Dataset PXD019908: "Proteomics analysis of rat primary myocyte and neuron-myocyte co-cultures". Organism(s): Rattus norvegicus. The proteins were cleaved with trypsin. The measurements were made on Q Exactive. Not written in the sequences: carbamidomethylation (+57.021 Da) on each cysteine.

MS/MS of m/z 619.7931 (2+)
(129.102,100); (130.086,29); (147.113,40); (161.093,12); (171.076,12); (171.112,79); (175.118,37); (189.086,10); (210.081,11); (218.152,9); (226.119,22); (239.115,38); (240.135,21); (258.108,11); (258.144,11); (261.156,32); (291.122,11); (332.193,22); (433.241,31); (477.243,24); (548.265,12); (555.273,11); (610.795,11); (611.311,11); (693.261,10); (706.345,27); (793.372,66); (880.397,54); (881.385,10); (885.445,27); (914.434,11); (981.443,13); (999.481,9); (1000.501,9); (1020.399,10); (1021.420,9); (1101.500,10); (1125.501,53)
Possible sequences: {"IGSTSSSADTANK": 0.99}
Precursor mass error: -5.6 ppm
Intensity explained: 69%
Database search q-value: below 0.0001
From protein: Dual E2 ubiquitin-conjugating enzyme/E3 ubiquitin-protein ligase BIRC6 (Birc6, A0A0G2JZ53)
Species: Rattus norvegicus
Precursor neutral mass: 1237.572 Da
Order not shown by the fragments: S7-A8
Fragment annotation: y1 at 147.11, y2 at 261.16, y3 at 332.19, y4 at 433.24, y5 at 548.27, y7 at 706.35, y8 at 793.37, y9 at 880.40, y10 at 981.44, y12 at 1125.50, b2 at 171.11, b3 at 258.14, y1-H2O at 129.10, y1-NH3 at 130.09, b3-H2O at 240.14, prec-H2O^2 at 610.80, int(ST-CO) at 161.09, int(ST-H2O) at 171.08, int(ST) at 189.09